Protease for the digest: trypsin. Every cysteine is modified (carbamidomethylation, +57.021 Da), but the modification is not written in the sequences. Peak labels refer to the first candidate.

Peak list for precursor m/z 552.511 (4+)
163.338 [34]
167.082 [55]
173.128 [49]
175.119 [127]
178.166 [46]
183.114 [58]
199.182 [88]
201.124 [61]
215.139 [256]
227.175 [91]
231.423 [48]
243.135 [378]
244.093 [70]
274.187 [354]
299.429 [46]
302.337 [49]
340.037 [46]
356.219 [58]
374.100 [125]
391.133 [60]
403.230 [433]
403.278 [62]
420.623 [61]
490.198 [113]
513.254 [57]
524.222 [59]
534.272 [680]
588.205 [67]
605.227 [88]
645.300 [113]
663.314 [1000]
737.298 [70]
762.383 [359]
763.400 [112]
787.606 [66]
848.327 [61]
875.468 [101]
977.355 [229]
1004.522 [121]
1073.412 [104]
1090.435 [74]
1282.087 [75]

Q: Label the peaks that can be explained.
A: 175.12 (y1), 274.19 (y2), 403.23 (y3), 534.27 (y4), 663.31 (y5), 762.38 (y6), 875.47 (y7), 244.09 (b2), 391.13 (b3), 490.20 (b4), 605.23 (b5), 977.36 (b8), 1090.44 (b9), 645.30 (y5-18), 374.10 (b3-17), 1073.41 (b9-17), 199.18 (internal LL-28), 215.14 (internal EL-28), 227.18 (internal LL), 243.14 (internal EL), 356.22 (internal ELL)

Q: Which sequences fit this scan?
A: QDM[Oxidation]VDDQELLELVEMEVR
Chance of being right: 99%
Alternatives: none

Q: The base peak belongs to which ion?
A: m/z 663.314 is assigned as y5, that is, the last 5 residues (EMEVR), charge 1+.

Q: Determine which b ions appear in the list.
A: b2, b3, b4, b5, b8 and b9.

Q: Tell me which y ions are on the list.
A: y1, y2, y3, y4, y5, y6 and y7.

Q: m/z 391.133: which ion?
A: That's b3 at m/z 391.133, in other words the first 3 residues (QDM), charge 1+.